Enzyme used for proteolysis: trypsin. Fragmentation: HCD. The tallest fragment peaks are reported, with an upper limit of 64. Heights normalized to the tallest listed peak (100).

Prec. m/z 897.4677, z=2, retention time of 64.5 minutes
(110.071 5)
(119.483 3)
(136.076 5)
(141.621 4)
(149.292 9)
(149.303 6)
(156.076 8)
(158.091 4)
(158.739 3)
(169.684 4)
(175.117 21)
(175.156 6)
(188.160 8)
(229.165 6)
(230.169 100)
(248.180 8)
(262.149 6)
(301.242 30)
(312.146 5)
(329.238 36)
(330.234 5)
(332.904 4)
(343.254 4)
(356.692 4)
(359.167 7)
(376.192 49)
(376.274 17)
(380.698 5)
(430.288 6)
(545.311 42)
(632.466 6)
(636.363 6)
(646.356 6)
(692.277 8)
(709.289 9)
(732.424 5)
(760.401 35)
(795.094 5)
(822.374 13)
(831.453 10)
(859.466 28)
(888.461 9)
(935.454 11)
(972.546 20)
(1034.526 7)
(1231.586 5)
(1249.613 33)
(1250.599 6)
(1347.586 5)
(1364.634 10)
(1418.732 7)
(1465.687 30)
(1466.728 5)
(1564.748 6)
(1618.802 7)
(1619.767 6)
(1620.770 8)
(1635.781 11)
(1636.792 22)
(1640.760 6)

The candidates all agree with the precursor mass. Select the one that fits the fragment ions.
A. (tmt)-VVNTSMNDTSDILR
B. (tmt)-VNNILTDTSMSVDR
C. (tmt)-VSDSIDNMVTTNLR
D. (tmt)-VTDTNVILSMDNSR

Answer D: (tmt)-VTDTNVILSMDNSR. Matched b and y ion counts: 3 for A, 3 for B, 3 for C and 18 for D.

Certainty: high
Peak labels: [(158.091, "y1-NH3"), (175.117, "y1"), (230.169, "cleaved tag"), (262.149, "y2"), (301.242, "a1"), (329.238, "b1"), (359.167, "y3-NH3"), (376.192, "y3"), (430.288, "b2"), (545.311, "b3"), (646.356, "b4"), (709.289, "y6"), (760.401, "b5"), (822.374, "y7"), (859.466, "b6"), (888.461, "precursor-H2O^2"), (935.454, "y8"), (972.546, "b7"), (1034.526, "y9"), (1249.613, "y11"), (1364.634, "y12"), (1418.732, "b11"), (1465.687, "y13")]